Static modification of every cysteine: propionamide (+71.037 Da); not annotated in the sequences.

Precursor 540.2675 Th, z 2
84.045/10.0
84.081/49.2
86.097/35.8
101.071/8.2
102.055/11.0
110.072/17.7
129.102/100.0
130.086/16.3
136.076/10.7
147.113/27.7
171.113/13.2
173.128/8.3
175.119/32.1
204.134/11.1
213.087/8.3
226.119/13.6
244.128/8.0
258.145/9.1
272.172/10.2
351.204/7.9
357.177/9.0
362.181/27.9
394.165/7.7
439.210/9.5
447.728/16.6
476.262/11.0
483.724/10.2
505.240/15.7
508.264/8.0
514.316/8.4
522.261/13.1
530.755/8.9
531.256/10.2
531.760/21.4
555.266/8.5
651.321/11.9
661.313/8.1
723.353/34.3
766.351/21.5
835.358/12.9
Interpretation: LGADPAHQDR, probability 98%
Molecular formula: C44H70N16O16
Explained intensity: 32%
Protein: NF-kappa-B inhibitor-like protein 1 (NFKBIL1, Q9UBC1)
Position in protein: 87-96
Species: Homo sapiens
Observed mass: 1078.520 Da
Labelled peaks: 84.045 = imm(Q-NH3), 86.097 = imm(L/I), 101.071 = imm(Q), 110.072 = imm(H), 171.113 = b2, 175.119 = y1, 357.177 = b4, 362.181 = y6 2+, 483.724 = y9 2+, 531.256 = p-H2O 2+, 555.266 = y4, 723.353 = y6

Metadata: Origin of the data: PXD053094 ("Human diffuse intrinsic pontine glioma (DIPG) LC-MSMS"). Source species: Homo sapiens. Enzymatic digestion was performed using trypsin. Spectra were acquired by HCD fragmentation; the instrument was Q Exactive HF.